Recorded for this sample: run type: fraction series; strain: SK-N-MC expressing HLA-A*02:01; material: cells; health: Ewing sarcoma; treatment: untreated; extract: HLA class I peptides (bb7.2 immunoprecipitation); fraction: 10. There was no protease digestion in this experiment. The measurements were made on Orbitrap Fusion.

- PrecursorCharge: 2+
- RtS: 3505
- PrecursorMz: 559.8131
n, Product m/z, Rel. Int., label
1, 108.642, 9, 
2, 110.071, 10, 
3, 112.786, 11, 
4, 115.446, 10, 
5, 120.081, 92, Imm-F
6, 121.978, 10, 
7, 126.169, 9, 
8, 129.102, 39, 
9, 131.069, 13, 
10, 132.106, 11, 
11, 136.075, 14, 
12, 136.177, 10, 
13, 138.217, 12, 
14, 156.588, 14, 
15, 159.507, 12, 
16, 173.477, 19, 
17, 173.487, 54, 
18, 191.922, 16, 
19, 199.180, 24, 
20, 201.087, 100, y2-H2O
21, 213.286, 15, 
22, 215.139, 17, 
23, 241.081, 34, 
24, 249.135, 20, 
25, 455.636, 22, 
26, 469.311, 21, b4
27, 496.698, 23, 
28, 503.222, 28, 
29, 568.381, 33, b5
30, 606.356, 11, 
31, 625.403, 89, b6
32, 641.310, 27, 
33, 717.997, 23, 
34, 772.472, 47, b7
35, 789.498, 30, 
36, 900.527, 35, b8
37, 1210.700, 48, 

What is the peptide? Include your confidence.
KLLNVGFQEA - 99%